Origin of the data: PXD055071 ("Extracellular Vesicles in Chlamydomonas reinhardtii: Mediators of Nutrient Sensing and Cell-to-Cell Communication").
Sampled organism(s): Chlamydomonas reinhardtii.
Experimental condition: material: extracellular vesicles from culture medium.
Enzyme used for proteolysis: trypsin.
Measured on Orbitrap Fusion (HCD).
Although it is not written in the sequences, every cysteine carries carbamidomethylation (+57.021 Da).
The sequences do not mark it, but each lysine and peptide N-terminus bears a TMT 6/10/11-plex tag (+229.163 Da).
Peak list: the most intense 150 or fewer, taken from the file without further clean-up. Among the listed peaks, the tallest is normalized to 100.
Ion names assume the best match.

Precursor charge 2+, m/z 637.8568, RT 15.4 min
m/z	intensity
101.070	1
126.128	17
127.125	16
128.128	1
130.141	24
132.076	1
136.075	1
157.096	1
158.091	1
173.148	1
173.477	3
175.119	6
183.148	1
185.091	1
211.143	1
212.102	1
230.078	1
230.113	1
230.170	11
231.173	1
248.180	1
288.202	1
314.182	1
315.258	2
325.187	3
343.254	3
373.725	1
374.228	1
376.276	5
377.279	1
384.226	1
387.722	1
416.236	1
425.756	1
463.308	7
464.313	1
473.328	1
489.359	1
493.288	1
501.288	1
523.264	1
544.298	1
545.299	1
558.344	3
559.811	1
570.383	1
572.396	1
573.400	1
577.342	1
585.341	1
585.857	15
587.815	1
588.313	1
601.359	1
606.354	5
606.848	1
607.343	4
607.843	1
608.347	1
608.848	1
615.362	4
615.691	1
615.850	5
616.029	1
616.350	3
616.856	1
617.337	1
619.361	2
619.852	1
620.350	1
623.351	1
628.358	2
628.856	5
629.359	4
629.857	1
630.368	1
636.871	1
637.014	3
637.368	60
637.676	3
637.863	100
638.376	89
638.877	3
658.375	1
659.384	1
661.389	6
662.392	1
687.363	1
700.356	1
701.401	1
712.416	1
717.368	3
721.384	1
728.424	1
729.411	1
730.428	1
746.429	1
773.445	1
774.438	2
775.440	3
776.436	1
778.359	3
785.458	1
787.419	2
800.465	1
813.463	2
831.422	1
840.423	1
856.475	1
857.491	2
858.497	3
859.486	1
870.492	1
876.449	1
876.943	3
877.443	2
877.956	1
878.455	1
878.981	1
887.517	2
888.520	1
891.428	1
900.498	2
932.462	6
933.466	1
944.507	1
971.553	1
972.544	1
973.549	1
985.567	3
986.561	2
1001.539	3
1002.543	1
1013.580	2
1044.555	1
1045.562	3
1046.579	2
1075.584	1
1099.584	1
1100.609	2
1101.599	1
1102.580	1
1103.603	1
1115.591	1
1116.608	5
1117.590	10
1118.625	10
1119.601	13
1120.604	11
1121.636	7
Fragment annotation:
- y1 +R, 175.119
- y7, 717.368
- y8 +N, 831.422
- y9 +T, 932.462
- b1 +L, 343.254
- b3 +TN, 558.344
- b5 +PG, 712.416
- b6 +T, 813.463
- b7 +M, 944.507
- b8 +G, 1001.539
- b9 +V, 1100.609
- y1-NH3, 158.091
- y3-NH3, 314.182
- y7-NH3, 700.356
- a1, 315.258
- parent-H2O++, 628.856
- tag ion, 230.170
- tag reporter, 126.128
- tag reporter, 127.125
- tag reporter, 128.128
- tag reporter, 130.141
- tag ion M+1, 231.173
- parent-H2O++ M+1, 629.359
- parent-H2O++ M+2, 629.857
- y9 M+1, 933.466
- b8 M+1, 1002.543
Possible peptides: {"LTNPGTMGVR": "very strong"}
Chemical formula: C51[13C]4H96N15[15N]O16S
Calculated monoisotopic mass: 1273.7015 Da
Precursor mass error: -2.0 ppm
Matched intensity: 19%
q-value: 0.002
Source protein: Presenilin (CHLRE_02g078858v5, A0A2K3E0E4)
Residues: 556-565
Organism: Chlamydomonas reinhardtii
Residues the ladder does not order: P4-G5